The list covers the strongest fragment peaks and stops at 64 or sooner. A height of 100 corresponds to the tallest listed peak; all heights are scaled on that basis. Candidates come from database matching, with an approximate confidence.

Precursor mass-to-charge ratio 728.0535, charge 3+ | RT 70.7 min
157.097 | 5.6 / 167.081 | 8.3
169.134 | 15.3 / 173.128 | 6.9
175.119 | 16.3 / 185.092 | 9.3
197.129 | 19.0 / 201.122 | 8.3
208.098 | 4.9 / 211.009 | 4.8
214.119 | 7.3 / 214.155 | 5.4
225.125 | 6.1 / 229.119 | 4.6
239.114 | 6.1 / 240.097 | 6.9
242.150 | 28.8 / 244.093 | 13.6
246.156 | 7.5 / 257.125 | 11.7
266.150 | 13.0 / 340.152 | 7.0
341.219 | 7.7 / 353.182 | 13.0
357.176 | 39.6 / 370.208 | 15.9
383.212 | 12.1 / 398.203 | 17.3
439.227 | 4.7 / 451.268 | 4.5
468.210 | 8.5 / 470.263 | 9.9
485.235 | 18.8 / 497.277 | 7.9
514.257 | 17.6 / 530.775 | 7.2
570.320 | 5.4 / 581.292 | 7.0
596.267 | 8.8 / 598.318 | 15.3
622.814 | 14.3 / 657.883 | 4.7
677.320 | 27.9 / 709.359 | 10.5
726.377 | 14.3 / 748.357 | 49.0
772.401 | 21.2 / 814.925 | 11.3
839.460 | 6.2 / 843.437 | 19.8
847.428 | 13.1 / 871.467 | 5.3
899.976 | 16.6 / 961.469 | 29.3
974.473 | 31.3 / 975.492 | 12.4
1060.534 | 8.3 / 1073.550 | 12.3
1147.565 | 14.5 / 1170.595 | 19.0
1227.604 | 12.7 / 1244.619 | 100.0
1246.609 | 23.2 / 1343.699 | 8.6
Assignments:
y1: 175.119
y2: 246.156
y3: 383.212
y4: 514.257
y5: 677.320
y6: 748.357
y7: 847.428
y8: 961.469
y9: 1060.534
y9++: 530.775
y10: 1147.565
y11: 1244.619
y11++: 622.814
y12: 1343.699
b2: 242.150
b3: 357.176
b4: 470.263
b5: 598.318
b6: 726.377
b7: 839.460
y11-NH3: 1227.604
b2-NH3: 225.125
b3-NH3: 340.152
b5-NH3: 581.292
b6-NH3: 709.359
a2: 214.155
int PS-CO: 157.097
int PS-H2O: 167.081
int VP-CO: 169.134
int PS: 185.092
int VP: 197.129
int DL-CO: 201.122
int VN: 214.119
int DL: 229.119
int QD: 244.093
int QQ: 257.125
int QLV: 341.219
int LQQ: 370.208
int PSVN: 398.203
int QDLQ: 485.235
Ranking: {"IQDLQQLVPSVNVAYMHAR": 0.99}
Formula: C96H156N28O28S; Intensity explained: 70%; Bonds covered: 17 of 18; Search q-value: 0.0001; Order not shown by the fragments: I1-Q2

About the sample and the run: Proteolytic enzyme: trypsin. Mass spectrometer: Q Exactive. Fragmentation method: HCD.